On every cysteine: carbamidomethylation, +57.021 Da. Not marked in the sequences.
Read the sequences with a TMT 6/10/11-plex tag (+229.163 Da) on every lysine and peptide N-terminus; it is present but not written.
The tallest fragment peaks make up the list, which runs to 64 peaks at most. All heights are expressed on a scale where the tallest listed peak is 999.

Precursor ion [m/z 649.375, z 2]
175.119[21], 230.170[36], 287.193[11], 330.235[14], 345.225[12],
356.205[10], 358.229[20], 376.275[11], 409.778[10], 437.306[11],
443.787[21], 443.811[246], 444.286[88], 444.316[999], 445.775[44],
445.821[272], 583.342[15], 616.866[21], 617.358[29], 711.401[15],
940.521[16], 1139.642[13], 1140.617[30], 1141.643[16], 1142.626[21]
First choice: GAPQQIEVAR
Probability: 0.90
Lower-ranked matches: nothing close
Modified residues: only the fixed ones; Molecular formula: C53[13C]4H97N16[15N]O17; Calculated monoisotopic mass: 1296.7353 Da; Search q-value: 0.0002; Source protein: Far upstream element binding protein 3 (Fubp3, G3V829); Position in protein: 409-418; Measured neutral mass: 1296.735 Da; Residues the ladder does not order: P3-Q4, I6-E7, V8-A9
Annotation: 175.119 (y_1); 230.170 (cleaved tag); 287.193 (b_1); 330.235 (a_2); 345.225 (y_3); 358.229 (b_2); 583.342 (b_4); 711.401 (b_5); 940.521 (y_8)

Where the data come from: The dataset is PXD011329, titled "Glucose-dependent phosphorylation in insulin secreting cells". Organism: Rattus norvegicus. Sample conditions: strain: INS-1E; material: cell lysate; medium: Krebs-Ringer bicarbonate HEPES buffer; multiplexed conditions: high glucose 16.7 mM and low glucose 2.5 mM at 5, 30 and 60 min. The proteins had been digested by trypsin. Spectra from LTQ Orbitrap Elite.